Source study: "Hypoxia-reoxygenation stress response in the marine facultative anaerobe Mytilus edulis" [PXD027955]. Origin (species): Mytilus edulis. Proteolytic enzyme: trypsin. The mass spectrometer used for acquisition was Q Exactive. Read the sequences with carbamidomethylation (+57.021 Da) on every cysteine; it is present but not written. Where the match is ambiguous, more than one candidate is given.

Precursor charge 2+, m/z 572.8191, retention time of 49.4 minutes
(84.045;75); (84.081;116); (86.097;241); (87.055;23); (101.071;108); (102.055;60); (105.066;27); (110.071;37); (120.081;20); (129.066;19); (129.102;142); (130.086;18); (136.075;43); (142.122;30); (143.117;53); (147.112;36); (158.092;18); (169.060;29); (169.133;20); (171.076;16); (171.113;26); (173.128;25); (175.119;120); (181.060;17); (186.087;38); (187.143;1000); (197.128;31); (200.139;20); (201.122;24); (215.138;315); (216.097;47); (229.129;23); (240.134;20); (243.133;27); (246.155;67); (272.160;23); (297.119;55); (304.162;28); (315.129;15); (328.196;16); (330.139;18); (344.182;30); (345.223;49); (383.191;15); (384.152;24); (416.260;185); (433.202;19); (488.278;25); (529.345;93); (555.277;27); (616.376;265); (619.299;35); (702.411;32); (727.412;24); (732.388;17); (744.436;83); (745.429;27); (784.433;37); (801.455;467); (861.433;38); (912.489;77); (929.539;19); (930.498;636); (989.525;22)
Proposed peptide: TLEGQSIAVAR (99%)
Molecular formula: C48H85N15O17; Monoisotopic mass: 1143.6248 Da; Matched intensity: 82%; Bonds covered: 9 of 10; Source protein: PLIN2 (MEDL_52588, A0A8S3UGE5); Location: 255-265; Protein's organism: Mytilus edulis
Labelled peaks: 175.119 y1, 246.155 y2, 345.223 y3, 416.260 y4, 529.345 y5, 616.376 y6, 744.436 y7, 801.455 y8, 930.498 y9, 215.138 b2, 344.182 b3, 158.092 y1-NH3, 229.129 y2-NH3, 328.196 y3-NH3, 727.412 y7-NH3, 784.433 y8-NH3, 912.489 y9-H2O, 197.128 b2-H2O, 383.191 b4-H2O, 187.143 a2, 143.117 int AV-CO, 171.113 int AV, 173.128 int SI-CO, 186.087 int GQ, 201.122 int SI, 216.097 int QS, 243.133 int LE, 272.160 int SIA, 297.119 int EGQ-H2O, 315.129 int EGQ, 84.045 imm E-H2O, 86.097 imm L/I, 101.071 imm Q, 102.055 imm E